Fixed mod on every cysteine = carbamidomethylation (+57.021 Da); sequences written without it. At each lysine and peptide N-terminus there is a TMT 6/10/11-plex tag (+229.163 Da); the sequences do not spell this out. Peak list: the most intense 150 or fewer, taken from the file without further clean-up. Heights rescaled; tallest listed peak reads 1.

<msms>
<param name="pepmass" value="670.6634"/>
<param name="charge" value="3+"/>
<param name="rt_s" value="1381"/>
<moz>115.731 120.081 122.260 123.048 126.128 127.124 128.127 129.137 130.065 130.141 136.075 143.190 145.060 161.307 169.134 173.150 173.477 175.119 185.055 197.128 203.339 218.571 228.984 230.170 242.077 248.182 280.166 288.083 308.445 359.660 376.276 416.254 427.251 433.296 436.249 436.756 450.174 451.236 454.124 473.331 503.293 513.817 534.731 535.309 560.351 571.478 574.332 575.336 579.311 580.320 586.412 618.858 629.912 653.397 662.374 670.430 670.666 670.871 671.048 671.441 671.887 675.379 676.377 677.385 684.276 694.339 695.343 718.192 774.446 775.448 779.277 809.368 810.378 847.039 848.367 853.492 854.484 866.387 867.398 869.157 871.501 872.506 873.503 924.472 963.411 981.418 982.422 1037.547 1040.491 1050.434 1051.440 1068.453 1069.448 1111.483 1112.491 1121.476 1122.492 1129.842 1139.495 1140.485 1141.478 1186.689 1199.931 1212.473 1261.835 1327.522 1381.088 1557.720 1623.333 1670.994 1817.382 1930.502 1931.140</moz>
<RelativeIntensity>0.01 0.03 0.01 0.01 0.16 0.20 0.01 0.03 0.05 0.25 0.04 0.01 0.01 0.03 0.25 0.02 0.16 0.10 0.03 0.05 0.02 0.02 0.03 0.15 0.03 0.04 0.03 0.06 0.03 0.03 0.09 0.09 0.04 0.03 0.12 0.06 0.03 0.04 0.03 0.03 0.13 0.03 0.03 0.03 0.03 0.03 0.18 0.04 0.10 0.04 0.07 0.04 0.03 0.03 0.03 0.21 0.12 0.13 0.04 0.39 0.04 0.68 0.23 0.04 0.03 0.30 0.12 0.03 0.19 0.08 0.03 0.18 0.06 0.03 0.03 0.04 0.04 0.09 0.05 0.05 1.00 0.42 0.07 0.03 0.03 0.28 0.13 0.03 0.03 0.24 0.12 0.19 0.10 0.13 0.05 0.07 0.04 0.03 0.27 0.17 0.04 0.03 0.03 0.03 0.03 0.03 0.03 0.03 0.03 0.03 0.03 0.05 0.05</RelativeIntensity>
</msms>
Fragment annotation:
mz,ion
126.128,tag reporter
127.124,tag reporter
128.127,tag reporter
129.137,tag reporter
130.141,tag reporter
136.075,imm Y
169.134,internal PV-CO
175.119,y(1)
197.128,internal PV
230.170,intact tag
288.083,internal DN(deam)G
416.254,b(1)
427.251,y(8)-H2O²⁺
436.249,y(8)²⁺
503.293,y(4)
574.332,y(5)
575.336,y(5) iso1
579.311,b(2)
580.320,b(2) iso1
670.666,parent³⁺
675.379,y(6)
676.377,y(6) iso1
677.385,y(6) iso2
694.339,b(3)
695.343,b(3) iso1
774.446,y(7)
775.448,y(7) iso1
809.368,b(4)
810.378,b(4) iso1
848.367,b(5)-H2O
853.492,y(8)-H2O
854.484,y(8)-NH3
866.387,b(5)
867.398,b(5) iso1
871.501,y(8)
872.506,y(8) iso1
873.503,y(8) iso2
963.411,b(6)-H2O
981.418,b(6)
982.422,b(6) iso1
1050.434,b(7)-H2O
1051.440,b(7)-H2O iso1
1068.453,b(7)
1069.448,b(7) iso1
1121.476,b(8)-H2O
1139.495,b(8)
Putative IDs:
* WYDN(deam)GDSAPVTASLQR, probability 99%
Calculated monoisotopic mass: 2008.9693 Da
Matched intensity: 69%
Bond coverage: 13 of 15
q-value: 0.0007
Protein match: Peptidase M11 gametolysin domain-containing protein (CHLRE_03g144564v5, A8J363)
Position in protein: 271-286
Organism: Chlamydomonas reinhardtii
Neutral mass: 2008.968 Da

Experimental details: Sampled organism(s): Chlamydomonas reinhardtii. Sample conditions: material: extracellular vesicles from culture medium. Enzyme: trypsin. The spectra come from Orbitrap Fusion, and fragmentation was by HCD.